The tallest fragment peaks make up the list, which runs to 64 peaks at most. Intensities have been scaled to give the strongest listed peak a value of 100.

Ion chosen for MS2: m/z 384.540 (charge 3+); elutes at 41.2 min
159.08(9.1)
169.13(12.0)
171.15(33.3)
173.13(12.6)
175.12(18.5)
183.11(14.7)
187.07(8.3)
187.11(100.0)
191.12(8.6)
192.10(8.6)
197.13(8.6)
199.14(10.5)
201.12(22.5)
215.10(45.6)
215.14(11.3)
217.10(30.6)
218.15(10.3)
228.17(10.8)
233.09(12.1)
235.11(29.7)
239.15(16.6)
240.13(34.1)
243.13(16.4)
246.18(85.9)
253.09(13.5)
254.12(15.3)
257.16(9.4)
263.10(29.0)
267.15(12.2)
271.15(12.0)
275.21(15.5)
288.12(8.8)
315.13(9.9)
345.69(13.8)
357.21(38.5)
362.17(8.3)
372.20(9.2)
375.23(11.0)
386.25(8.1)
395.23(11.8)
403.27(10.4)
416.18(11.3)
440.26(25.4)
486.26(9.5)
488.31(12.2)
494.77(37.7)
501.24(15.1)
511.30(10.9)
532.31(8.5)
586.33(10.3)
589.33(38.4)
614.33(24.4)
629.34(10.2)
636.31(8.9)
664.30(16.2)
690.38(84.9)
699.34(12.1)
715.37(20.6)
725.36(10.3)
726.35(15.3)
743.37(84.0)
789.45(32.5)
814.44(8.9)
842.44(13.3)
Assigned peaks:
275.21,y2
403.27,y3
532.31,y4
589.33,y5
690.38,y6
345.69,y6^2+
789.45,y7
395.23,y7^2+
263.10,b2
362.17,b3
235.11,a2
288.12,TGE internal
315.13,GEQ internal
357.21,VVTG internal
416.18,TGEQ internal
Leading candidate: FDVVTGEQKK via the M+1 peak
How sure: fairly high, 90%
Alternatives: YNRETLEVK (very low, 10%)

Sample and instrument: Species in the dataset: Alteromonas macleodii and Ruegeria pomeroyi DSS-3. Sample details: strain: DSS-3; material: cells; medium: glucose + acetate. Protease used: trypsin. MS/MS acquired on Orbitrap Fusion.